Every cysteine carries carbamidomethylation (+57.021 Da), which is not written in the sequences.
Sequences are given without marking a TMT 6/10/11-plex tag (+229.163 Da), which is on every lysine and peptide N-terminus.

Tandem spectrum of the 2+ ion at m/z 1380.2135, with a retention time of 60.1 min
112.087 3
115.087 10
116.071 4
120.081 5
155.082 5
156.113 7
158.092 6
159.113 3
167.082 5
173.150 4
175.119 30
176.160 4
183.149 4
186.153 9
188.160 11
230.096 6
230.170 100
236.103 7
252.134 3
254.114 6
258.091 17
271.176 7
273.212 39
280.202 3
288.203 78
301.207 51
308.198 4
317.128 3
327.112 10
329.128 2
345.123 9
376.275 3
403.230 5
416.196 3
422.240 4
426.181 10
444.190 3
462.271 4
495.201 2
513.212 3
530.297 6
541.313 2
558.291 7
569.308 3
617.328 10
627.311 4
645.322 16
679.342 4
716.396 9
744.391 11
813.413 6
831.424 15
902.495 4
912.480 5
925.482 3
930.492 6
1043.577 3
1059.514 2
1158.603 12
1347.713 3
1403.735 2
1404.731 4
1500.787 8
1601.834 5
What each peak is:
175.12  y1 +R
288.20  y2 +I
403.23  y3 +D
679.34  y5 +FE
925.48  y7 +FV
1403.74  y12
1500.79  y13 +P
1601.83  y14 +T
301.21  b1 +A
558.29  b3 +PC
645.32  b4 +S
744.39  b5 +V
831.42  b6 +S
930.49  b7 +V
1043.58  b8 +L
1158.60  b9 +D
158.09  y1-NH3
271.18  y2-NH3
627.31  b4-H2O
813.41  b6-H2O
912.48  b7-H2O
273.21  a1
530.30  a3
617.33  a4
716.40  a5
902.50  a7
155.08  int(PG)
230.10  int(PC-CO)
252.13  int(PGP)
258.09  int(PC)
308.20  int(PPI)
327.11  int(PCS-H2O)
345.12  int(PCS)
422.24  int(PPIN)
444.19  int(PCSV)
462.27  int(PGPPI)
569.31  int(PPINF)
112.09  R-NH3 immonium
120.08  F immonium
230.17  tag ion
1404.73  y12 13C
First choice: APCSVSVLDTPGPPINFVFEDIR, 99%
Modifications: only the fixed ones | Chemical formula: C122[13C]4H196N29[15N]O37S | Monoisotopic mass: 2758.4203 Da | Precursor error: -2.8 ppm | Matched intensity: 83% | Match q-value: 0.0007 | Protein: Titin (Ttn, A2ASS6) | Protein's organism: Mus musculus

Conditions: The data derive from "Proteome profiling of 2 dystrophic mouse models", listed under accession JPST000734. The sample was obtained from Mus musculus. Sample conditions: strain: C57BL/6 background; material: tibialis anterior muscle; health: mixed: healthy and Duchenne muscular dystrophy models; time: 80 weeks of age; multiplexed genotypes: wild type, mdx, mdx52 (3 mice each); fraction: IEF fraction 19. Digested with trypsin. The peptide ions were fragmented by HCD; the mass spectrometer was Q Exactive.